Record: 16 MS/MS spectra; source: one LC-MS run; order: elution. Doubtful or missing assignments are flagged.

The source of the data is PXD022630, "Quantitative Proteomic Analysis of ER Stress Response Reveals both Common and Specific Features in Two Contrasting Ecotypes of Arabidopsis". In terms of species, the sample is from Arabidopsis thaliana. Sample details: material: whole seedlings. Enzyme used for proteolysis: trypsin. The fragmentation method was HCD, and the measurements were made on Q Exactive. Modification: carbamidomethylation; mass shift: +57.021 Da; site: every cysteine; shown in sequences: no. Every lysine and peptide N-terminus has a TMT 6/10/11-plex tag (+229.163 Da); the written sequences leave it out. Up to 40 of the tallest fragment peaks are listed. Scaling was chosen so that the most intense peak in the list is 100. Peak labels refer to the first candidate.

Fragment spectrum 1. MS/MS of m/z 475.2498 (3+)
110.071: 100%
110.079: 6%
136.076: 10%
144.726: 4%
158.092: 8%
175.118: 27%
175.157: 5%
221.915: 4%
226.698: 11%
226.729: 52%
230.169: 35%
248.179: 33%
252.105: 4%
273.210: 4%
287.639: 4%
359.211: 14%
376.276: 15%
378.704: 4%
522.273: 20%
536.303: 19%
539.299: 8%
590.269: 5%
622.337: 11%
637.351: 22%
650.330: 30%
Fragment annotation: 376.28 (y1), 536.30 (y2), 637.35 (y3), 359.21 (b1), 522.27 (b2), 650.33 (b3), 378.70 (y4-H2O^2+), 622.34 (a3), 110.07 (H immonium), 136.08 (Y immonium), 230.17 (whole tag)
ID: EYQHTCK (probable, 95%)

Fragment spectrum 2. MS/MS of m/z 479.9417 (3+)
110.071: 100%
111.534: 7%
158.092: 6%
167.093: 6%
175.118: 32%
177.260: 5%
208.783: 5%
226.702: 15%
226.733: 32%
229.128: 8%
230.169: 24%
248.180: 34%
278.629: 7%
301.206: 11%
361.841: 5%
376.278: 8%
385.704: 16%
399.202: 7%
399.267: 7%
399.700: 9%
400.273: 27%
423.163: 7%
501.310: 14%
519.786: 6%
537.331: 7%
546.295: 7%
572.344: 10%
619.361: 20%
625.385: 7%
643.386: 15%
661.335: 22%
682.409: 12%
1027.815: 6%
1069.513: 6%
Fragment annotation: 376.28 (y1), 619.36 (y3), 519.79 (y7^2+), 301.21 (b1), 400.27 (b2), 625.39 (b4), 682.41 (b5), 110.07 (H immonium), 230.17 (whole tag)
ID: AVPQGHNEK (probable, 85%); something else (unlikely, 15%)

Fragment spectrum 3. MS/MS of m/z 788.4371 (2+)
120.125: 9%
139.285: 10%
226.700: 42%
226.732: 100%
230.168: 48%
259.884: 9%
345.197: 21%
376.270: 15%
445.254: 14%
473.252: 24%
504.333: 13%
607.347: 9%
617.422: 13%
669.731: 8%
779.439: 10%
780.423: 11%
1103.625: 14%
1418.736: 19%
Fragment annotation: 376.27 (y1), 504.33 (y2), 617.42 (y3), 1103.63 (y8), 345.20 (b1), 473.25 (b2), 607.35 (y9-H2O^2+), 445.25 (a2), 779.44 (precursor-H2O^2+), 230.17 (whole tag)
ID: DQPSSNTIQK (confident, 98%)

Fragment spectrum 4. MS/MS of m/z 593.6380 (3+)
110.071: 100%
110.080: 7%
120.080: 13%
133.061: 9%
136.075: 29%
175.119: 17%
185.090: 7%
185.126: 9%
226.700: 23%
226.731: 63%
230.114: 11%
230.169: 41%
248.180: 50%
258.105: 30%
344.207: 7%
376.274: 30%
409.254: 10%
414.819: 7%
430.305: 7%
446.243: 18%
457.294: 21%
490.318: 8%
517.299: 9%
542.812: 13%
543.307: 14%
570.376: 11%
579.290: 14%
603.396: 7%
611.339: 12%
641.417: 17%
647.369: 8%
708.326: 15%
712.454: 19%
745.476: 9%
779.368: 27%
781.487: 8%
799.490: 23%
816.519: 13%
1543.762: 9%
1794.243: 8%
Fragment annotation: 175.12 (y1), 344.21 (b1), 457.29 (b2), 570.38 (b3), 641.42 (b4), 712.45 (b5), 799.49 (b6), 579.29 (y5-CH4SO), 708.33 (y6-CH4SO), 779.37 (y7-CH4SO), 781.49 (b6-H2O), 230.11 (internal AAS), 110.07 (H immonium), 120.08 (F immonium), 230.17 (whole tag)
ID: NIIAASHAEFSSM(+15.99)R (probable, 90%)

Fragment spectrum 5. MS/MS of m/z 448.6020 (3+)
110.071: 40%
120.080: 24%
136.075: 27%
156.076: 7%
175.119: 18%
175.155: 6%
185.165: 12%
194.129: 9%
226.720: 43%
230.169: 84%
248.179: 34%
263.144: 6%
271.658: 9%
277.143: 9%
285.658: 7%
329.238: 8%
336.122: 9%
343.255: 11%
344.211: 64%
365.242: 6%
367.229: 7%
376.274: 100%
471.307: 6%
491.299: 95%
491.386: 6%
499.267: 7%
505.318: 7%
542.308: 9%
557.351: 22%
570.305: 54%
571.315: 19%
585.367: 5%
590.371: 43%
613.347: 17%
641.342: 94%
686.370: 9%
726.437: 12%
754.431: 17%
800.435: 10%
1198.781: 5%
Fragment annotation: 376.27 (y1), 491.30 (y2), 590.37 (y3), 344.21 (b1), 570.31 (b3), 641.34 (b4), 754.43 (b5), 542.31 (a3), 613.35 (a4), 726.44 (a5), 230.17 (whole tag), 571.32 (b3 iso1)
ID: NPEALVDK (probable, 95%)

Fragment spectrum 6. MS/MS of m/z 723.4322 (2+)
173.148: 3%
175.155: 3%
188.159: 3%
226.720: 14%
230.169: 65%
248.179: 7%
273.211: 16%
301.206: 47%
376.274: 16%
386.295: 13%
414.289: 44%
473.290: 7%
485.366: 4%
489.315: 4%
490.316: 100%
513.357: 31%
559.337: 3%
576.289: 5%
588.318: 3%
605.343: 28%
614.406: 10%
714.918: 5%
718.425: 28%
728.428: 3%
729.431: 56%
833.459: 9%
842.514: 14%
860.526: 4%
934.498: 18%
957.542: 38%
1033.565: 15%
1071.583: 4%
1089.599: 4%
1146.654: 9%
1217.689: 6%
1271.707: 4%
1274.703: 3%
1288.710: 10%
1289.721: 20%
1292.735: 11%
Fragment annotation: 376.27 (y1), 490.32 (y2), 301.21 (b1), 414.29 (b2), 513.36 (b3), 614.41 (b4), 729.43 (b5), 842.51 (b6), 473.29 (y2-NH3), 273.21 (a1), 386.30 (a2), 485.37 (a3), 714.92 (precursor-NH3^2+), 230.17 (whole tag)
ID: AIVTDLNNK (probable, 90%)

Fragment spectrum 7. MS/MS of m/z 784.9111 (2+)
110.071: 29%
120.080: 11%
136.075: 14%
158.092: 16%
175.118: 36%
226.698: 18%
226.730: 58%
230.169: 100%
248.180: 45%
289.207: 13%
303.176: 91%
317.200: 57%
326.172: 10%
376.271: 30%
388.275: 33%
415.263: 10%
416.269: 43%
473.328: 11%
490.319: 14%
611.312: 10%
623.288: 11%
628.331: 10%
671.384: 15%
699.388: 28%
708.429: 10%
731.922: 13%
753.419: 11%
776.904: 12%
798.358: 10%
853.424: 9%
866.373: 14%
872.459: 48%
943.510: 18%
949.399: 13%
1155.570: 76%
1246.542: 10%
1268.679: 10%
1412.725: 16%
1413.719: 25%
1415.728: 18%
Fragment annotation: none made
ID: unidentified

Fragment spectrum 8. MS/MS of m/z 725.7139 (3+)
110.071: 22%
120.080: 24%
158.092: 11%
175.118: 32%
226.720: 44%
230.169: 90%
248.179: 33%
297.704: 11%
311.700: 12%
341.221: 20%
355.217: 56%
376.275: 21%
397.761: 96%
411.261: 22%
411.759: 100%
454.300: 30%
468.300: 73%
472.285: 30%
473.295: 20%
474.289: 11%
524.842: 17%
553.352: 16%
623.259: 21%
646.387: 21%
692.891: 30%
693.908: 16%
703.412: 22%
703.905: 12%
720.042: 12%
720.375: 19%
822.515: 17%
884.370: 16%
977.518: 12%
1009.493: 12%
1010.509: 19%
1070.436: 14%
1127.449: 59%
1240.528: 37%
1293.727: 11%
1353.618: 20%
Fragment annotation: none made
ID: not identified

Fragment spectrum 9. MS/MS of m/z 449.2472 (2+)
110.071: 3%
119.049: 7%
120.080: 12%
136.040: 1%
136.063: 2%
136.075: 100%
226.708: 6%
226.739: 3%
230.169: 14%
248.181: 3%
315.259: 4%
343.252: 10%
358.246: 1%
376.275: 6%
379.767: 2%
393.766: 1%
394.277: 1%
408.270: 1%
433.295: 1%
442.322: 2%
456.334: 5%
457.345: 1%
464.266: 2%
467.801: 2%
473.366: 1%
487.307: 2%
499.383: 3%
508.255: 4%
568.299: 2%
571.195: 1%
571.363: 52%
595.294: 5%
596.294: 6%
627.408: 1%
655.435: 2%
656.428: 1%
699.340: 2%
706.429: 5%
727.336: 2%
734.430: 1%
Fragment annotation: none made
ID: unidentified

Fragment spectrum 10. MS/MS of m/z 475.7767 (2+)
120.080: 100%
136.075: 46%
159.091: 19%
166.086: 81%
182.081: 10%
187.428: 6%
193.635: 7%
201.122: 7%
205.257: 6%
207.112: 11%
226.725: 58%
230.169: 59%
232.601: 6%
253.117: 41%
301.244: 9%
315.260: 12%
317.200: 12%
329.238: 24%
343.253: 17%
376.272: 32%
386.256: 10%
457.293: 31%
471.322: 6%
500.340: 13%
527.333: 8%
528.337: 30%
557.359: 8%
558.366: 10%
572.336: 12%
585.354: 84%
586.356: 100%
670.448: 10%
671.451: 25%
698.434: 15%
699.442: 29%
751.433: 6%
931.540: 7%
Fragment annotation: none made
ID: no peptide assigned

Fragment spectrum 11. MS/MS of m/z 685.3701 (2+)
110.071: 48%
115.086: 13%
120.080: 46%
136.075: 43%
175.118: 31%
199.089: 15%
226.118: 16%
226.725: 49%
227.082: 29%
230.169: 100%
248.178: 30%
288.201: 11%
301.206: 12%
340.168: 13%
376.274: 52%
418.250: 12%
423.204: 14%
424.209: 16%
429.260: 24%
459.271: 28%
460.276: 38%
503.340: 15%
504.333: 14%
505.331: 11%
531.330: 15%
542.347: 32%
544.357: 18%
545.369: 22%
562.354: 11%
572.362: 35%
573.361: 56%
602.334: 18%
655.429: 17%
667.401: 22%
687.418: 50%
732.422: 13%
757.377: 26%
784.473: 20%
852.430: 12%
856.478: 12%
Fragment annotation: none made
ID: unassigned

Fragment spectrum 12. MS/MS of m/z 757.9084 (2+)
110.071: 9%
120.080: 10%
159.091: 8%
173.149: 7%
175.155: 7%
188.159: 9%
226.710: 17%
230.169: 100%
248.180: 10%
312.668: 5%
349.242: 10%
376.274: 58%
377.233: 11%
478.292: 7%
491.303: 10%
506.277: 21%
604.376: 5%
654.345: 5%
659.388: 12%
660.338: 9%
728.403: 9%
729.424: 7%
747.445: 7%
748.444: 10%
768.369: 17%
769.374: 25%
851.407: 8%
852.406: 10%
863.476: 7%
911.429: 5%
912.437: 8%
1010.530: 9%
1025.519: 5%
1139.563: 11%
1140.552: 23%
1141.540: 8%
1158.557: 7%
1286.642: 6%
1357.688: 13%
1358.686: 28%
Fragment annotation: 376.27 (y1), 604.38 (y3), 377.23 (b1), 506.28 (b2), 911.43 (b5), 1139.56 (b7), 349.24 (a1), 478.29 (a2), 120.08 (F immonium), 230.17 (whole tag)
ID: FEFEEEVK (likely, 80%); something else (unlikely, 20%)

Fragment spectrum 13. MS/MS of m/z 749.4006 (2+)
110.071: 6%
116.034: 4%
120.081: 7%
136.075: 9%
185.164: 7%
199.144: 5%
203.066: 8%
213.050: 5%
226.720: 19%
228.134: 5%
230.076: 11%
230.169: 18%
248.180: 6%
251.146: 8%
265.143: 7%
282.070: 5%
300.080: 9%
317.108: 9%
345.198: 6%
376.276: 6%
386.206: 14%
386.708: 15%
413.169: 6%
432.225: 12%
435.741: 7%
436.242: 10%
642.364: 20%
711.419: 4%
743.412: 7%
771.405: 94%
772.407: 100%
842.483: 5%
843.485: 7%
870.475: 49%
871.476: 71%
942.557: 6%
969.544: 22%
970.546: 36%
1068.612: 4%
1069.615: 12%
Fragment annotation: none made
ID: not identified

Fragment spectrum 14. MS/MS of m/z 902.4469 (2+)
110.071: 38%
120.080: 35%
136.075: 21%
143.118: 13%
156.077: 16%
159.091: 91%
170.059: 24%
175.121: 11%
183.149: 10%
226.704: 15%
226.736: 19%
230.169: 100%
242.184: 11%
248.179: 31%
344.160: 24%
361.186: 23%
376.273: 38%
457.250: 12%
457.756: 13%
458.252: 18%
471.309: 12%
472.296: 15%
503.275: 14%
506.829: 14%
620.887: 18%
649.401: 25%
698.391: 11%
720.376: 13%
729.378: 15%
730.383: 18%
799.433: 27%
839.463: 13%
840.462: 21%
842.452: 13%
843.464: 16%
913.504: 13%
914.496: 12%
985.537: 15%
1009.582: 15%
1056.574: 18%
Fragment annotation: none made
ID: none found

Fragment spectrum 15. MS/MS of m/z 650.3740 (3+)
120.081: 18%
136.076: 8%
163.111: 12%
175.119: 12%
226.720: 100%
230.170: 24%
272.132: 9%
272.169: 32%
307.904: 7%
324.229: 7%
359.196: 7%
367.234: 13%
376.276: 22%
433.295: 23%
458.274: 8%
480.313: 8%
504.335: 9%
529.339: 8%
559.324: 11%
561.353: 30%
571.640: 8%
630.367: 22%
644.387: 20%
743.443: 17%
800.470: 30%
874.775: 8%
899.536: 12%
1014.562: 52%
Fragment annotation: none made
ID: unassigned

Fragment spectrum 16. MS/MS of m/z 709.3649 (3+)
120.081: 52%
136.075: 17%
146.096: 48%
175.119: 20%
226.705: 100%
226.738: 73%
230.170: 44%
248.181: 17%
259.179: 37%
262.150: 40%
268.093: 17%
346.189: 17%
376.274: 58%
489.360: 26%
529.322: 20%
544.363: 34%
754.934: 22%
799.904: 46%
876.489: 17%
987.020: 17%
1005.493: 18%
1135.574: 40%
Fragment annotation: none made
ID: unknown